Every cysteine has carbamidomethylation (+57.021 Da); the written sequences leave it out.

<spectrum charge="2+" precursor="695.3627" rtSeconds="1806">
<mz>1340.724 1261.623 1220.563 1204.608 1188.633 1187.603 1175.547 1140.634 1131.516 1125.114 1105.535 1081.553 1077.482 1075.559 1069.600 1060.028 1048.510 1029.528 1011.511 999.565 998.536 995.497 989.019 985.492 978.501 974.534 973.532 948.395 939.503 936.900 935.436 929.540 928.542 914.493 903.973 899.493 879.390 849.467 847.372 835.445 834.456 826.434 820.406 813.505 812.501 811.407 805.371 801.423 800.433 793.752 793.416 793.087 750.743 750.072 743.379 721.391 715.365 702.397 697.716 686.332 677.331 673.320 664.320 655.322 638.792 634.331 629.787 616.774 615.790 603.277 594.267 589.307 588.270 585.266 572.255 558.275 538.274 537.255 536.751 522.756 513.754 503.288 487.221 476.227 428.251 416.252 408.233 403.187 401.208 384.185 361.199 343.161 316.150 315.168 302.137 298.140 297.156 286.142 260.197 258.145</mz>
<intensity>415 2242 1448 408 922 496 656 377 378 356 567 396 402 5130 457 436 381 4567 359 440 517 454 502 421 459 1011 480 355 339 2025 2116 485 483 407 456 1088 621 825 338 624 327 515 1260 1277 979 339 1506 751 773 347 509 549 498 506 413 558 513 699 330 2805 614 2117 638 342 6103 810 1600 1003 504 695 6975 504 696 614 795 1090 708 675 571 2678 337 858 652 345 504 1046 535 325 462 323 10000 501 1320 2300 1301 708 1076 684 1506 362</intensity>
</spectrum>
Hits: {"KGEPEFLLDWR": 0.99}
Modifications: none
Formula: C65H96N16O18
Calculated mass: 1388.7089 Da
Mass error: +1.4 ppm
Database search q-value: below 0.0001
From protein: FeS assembly protein SufB (sufB, Q1DD60)
Residues: 43-53
Stretches of unproven order: W10-R11
Assignments: 361.199 -> y2 | 1075.559 -> y8 | 1029.528 -> b9 | 315.168 -> b3 | 1261.623 -> y10 | 297.156 -> b3-18 | 503.288 -> int. EFLL | 849.467 -> y6 | 801.423 -> b7 | 298.140 -> b3-17 | 538.274 -> y8^2+ | 702.397 -> y5 | 715.365 -> int. PEFLLD | 589.307 -> y4 | 401.208 -> b7^2+ | 978.501 -> y7 | 1204.608 -> y9 | 914.493 -> b8 | 1011.511 -> b9-18 | 476.227 -> y3

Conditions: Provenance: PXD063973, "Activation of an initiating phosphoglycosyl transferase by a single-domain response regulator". The material is from Myxococcus xanthus DK 1622. Experimental condition: strain: DK1622 background; material: cells. Proteolysis was carried out with trypsin. Tandem mass spectra were obtained on Orbitrap Exploris 480 by means of HCD fragmentation.